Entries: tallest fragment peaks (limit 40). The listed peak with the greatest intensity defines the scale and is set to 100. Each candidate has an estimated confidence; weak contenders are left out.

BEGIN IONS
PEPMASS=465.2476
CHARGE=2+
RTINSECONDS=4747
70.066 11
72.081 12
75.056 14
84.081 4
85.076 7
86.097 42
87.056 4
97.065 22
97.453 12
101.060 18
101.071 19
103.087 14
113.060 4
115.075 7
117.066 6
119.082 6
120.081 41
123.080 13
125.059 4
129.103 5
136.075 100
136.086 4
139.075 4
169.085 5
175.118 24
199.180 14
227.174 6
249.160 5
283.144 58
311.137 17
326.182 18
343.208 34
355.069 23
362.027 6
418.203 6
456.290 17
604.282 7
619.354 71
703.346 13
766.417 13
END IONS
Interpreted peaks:
Imm-Y	136.075
y5	619.354
a2	283.144
Imm-L/I	86.097
Imm-F	120.081
y3	343.208
y1	175.118
y3-NH3	326.182
b2	311.137
y4	456.290
y6	766.417
Imm-P	70.066
Proposed peptides:
1. YFYIPAR [99%]
Mods: none
Elemental formula: C47H64N10O10
Calculated monoisotopic mass: 928.4807 Da
Explained intensity: 63%
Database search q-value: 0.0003
Protein match: Coproporphyrinogen III oxidase isoform CPX2 (CPX2, Q4U0V8)
Taxon: Chlamydomonas reinhardtii
Observed mass: 928.481 Da
Order not fixed by the main ion series: P5-A6

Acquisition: The sample originates from Chlamydomonas reinhardtii. Sample conditions: material: soluble secretome of mating gametes; extract: SDS-PAGE gel slice, tryptic digest. Peptides were generated by digestion with trypsin. The instrument was Orbitrap Fusion.